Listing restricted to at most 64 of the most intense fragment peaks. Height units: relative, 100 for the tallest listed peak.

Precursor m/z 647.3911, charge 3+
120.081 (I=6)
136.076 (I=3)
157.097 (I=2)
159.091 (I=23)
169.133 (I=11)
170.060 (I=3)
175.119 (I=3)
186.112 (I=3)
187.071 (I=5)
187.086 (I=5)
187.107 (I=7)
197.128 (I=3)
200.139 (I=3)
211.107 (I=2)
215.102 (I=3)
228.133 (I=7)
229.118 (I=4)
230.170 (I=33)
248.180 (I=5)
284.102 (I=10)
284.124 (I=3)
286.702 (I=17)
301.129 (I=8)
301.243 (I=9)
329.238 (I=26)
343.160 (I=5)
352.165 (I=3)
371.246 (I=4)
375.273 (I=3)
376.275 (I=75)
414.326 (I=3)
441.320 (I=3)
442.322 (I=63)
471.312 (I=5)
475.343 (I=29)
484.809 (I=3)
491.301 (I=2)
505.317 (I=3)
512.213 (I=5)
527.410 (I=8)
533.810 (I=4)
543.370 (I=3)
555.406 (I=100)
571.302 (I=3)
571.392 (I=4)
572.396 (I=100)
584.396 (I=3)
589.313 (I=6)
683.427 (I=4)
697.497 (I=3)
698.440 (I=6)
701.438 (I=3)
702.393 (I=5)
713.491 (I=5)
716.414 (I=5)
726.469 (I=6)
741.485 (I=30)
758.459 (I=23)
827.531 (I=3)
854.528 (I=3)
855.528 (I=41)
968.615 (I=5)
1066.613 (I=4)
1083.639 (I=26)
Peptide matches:
1. (+229.16)-VLIWNLDVGEPVK(+229.16)	99%
Elemental formula: C86[13C]8H152N18[15N]2O23 | Monoisotopic mass: 1939.1548 Da | Precursor error: -1.7 ppm | Explained intensity: 85% | Cleavages seen: 12 of 12 | From protein: Coronin-2B (CORO2B, Q9UQ03) | Protein's organism: Homo sapiens | Measured neutral mass: 1939.151 Da
Fragment matches:
int VG	157.097
imm. W	159.091
int PV-CO	169.133
int GE	187.071
int DV-CO	187.107
int PV	197.128
int NL-CO	200.139
int DV	215.102
int NL	228.133
int LD	229.118
whole tag	230.170
int GEP	284.124
y3^2	286.702
int WN	301.129
a1	301.243
b1	329.238
int NLD	343.160
y1	376.275
a2	414.326
b2	442.322
y2	475.343
a3	527.410
b3	555.406
y3	572.396
y4-H2O	683.427
y4	701.438
a4	713.491
b4	741.485
y5	758.459
a5	827.531
b5	855.528
b6	968.615
b7-NH3	1066.613
b7	1083.639

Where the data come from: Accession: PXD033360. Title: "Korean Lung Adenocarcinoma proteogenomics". The specimen is from Homo sapiens. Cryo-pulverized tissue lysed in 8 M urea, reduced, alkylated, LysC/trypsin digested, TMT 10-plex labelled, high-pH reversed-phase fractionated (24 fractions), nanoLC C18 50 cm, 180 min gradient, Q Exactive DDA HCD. The peptides come from proteins digested with trypsin. Fragmentation was carried out by HCD, with Q Exactive as the instrument.